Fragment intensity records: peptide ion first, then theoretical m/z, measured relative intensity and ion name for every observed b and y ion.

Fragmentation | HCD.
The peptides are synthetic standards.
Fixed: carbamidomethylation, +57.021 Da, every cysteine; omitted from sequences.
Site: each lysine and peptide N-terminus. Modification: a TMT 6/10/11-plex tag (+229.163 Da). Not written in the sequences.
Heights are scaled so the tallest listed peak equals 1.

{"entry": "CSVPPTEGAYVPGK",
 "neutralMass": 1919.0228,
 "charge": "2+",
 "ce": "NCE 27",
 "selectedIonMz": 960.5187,
 "Mz": [376.2757,390.2009,477.2329,530.3500,576.3013,629.4184,672.8717,792.4817,863.5188,871.4545,920.5403,1000.4971,1049.5829,1057.5186,1128.5557,1247.6833,1291.6190,1344.7361,1390.6874,1443.8044,1530.8365],
 "intensity": [0.040,0.080,0.180,0.850,1.000,0.090,0.470,0.030,0.020,0.020,0.080,0.070,0.020,0.010,0.020,0.030,0.060,0.360,0.130,0.010,0.010],
 "ann": ["y1","b1","b2","y3","b3","y4","y11(2+)","y5","y6","b6","y7","b7","y8","b8","b9","y10","b10","y11","b11","y12","y13"]}

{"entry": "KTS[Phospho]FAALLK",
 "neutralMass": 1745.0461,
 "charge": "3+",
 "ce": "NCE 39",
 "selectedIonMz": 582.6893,
 "Mz": [294.2177,344.7415,376.2757,428.2407,489.3598,537.2935,572.8120,587.4281,602.4438,629.3541,673.4810,685.8961,688.4758,744.5181,891.5865],
 "intensity": [0.220,0.250,1.000,0.040,0.890,0.240,0.180,0.080,0.480,0.060,0.450,0.020,0.050,0.240,0.130],
 "ann": ["b1(2+)","b2(2+)","y1","b3(2+)","y2","b5(2+)","b6(2+)","b1","y3","b7(2+)","y4","b8(2+)","b2","y5","y6"]}

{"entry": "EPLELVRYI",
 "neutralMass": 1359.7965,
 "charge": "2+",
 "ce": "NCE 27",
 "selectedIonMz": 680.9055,
 "Mz": [295.1652,359.2128,451.2664,456.2656,501.8028,533.8265,550.3348,569.3496,615.3582,663.4188,698.3922,792.4614,811.4763,910.5447,1002.5983],
 "intensity": [0.070,1.000,0.030,0.030,0.040,0.600,0.040,0.050,0.280,0.300,0.270,0.030,0.120,0.090,0.630],
 "ann": ["y2","b1","y3","b2","y8(2+)","b7(2+)","y4","b3","b8(2+)","y5","b4","y6","b5","b6","y8"]}

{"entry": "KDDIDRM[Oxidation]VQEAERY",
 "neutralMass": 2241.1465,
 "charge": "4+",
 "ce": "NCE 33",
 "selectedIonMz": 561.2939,
 "Mz": [182.0812,351.7312,401.2362,409.2446,523.3001,538.2620,667.3046,795.3632],
 "intensity": [0.600,0.600,0.200,1.000,0.600,0.400,0.200,0.200],
 "ann": ["y1","b2(2+)","b6(3+)","b3(2+)","b5(2+)","y4","y5","y6"]}

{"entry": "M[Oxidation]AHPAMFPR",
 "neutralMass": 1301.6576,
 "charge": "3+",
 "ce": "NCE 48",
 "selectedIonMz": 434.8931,
 "Mz": [175.1190,210.1237,272.1717,293.1544,341.6808,377.2056,419.2401,448.2427,550.2806,585.3016,621.3177,718.3705],
 "intensity": [0.864,0.045,0.818,0.136,0.023,1.000,0.250,0.341,0.727,0.182,1.000,0.409],
 "ann": ["y1","y3(2+)","y2","b3(2+)","b4(2+)","b1","y3","b2","y4","b3","y5","y6"]}

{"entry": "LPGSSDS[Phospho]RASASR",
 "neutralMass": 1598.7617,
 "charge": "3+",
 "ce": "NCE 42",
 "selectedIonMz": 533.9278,
 "Mz": [175.1190,262.1510,324.1828,333.1881,343.2543,420.2201,440.3070,491.2572,497.3285,584.3605,671.3926,713.3323,786.4195],
 "intensity": [0.540,0.060,0.130,0.100,1.000,0.300,0.030,0.530,0.250,0.220,0.060,0.030,0.110],
 "ann": ["y1","y2","y6(2+)","y3","b1","y4","b2","y5","b3","b4","b5","b12(2+)","b6"]}

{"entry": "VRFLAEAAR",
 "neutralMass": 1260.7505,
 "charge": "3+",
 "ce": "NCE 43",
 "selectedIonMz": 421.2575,
 "Mz": [175.1190,243.1735,246.1561,316.7077,317.1932,329.2386,373.2498,408.7683,446.2358,467.2669,473.2896,485.3397,508.8082,517.2729,630.3569,632.4081,745.4922,777.4254,816.5293,945.5719],
 "intensity": [1.000,0.474,0.134,0.093,0.567,0.361,0.113,0.186,0.371,0.031,0.691,0.021,0.103,0.691,0.227,0.021,0.031,0.206,0.031,0.072],
 "ann": ["y1","b2(2+)","y2","b3(2+)","y3","b1","b4(2+)","b5(2+)","y4","y8(2+)","b6(2+)","b2","b7(2+)","y5","y6","b3","b4","y7","b5","b6"]}

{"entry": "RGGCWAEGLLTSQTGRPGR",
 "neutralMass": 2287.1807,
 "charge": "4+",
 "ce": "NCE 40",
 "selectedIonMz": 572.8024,
 "Mz": [175.1190,193.6393,232.1404,250.6608,271.6615,329.1932,330.6761,386.2146,386.2713,423.7157,429.7307,459.2343,480.2545,500.3142,523.7556,536.7965,542.3157,552.2664,593.3386,608.8083,621.8493,665.3504,686.3706,705.3636,715.8742,721.8892,814.9288,846.4242,858.4540,917.4613,959.5017,1046.5039,1072.5858,1103.5254,1216.6095],
 "intensity": [0.615,0.031,0.031,0.031,0.046,0.338,0.154,0.077,0.062,0.138,0.138,0.385,0.308,0.092,0.292,0.338,0.046,1.000,0.169,0.615,0.492,0.231,0.477,0.092,0.046,0.308,0.046,0.077,0.108,0.123,0.092,0.062,0.062,0.200,0.062],
 "ann": ["y1","b1(2+)","y2","b3(2+)","y5(2+)","y3","b4(2+)","y7(2+)","b1","b5(2+)","y8(2+)","b6(2+)","y9(2+)","b3","b7(2+)","y10(2+)","y5","b8(2+)","y11(2+)","b9(2+)","y12(2+)","b10(2+)","y13(2+)","b18(3+)","b11(2+)","y14(2+)","y15(2+)","b5","y8","b6","y9","b7","y10","b8","b9"]}

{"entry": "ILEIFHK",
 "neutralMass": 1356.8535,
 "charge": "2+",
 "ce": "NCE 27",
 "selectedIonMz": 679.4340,
 "Mz": [343.2543,376.2757,456.3383,508.3105,513.3347,585.3809,660.4031,698.4650,773.4871,845.5334,902.5297,982.5923,1015.6138],
 "intensity": [0.790,1.000,0.370,0.100,0.540,0.620,0.690,0.650,0.390,0.360,0.250,0.230,0.460],
 "ann": ["b1","y1","b2","y6(2+)","y2","b3","y3","b4","y4","b5","y5","b6","y6"]}

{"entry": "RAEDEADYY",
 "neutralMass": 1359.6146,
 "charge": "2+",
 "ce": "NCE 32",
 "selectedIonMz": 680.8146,
 "Mz": [182.0812,345.1445,351.1926,415.7139,451.2325,508.7459,590.2776,701.3780,830.4205,901.4577,1016.4846,1179.5480],
 "intensity": [0.060,0.060,0.160,0.070,0.040,1.000,0.170,0.040,0.020,0.030,0.160,0.030],
 "ann": ["y1","y2","b4(2+)","b5(2+)","b6(2+)","b7(2+)","b8(2+)","b4","b5","b6","b7","b8"]}

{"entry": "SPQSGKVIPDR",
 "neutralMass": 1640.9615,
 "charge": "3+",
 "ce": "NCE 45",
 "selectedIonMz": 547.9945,
 "Mz": [175.1190,290.1459,317.2022,387.1987,414.2550,478.8082,500.2827,507.3189,522.3161,542.3136,550.8349,571.8503,599.3511,628.3923,629.3456,663.3906,686.3671,734.4322,956.6090,1013.6305,1100.6625,1325.7739],
 "intensity": [1.000,0.020,0.450,0.320,0.030,0.010,0.080,0.040,0.390,0.090,0.060,0.270,0.060,0.100,0.030,0.340,0.030,0.130,0.010,0.010,0.040,0.010],
 "ann": ["y1","y2","b1","y3","b2","y6(2+)","y4","y7(2+)","b6(2+)","b3","y8(2+)","b7(2+)","y5","b8(2+)","b4","y10(2+)","b5","b10(2+)","y6","y7","y8","y10"]}

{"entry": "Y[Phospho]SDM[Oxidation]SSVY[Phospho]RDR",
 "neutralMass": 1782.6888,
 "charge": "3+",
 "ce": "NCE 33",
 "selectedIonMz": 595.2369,
 "Mz": [175.1190,223.6271,290.1459,345.1420,394.6762,438.1922,473.1999,481.7082,555.2259,560.2319,656.2554,675.2589,689.2767,747.7823,788.3451,805.2958,822.2943,875.3771],
 "intensity": [0.720,0.050,0.040,0.080,0.100,0.210,0.110,0.190,0.630,0.090,0.030,1.000,0.130,0.280,0.060,0.330,0.080,0.040],
 "ann": ["y1","y3(2+)","y2","y4(2+)","y5(2+)","y6(2+)","b1","y7(2+)","y8(2+)","b2","y10(2+)","b3","y4","b9(2+)","y5","b10(2+)","b4","y6"]}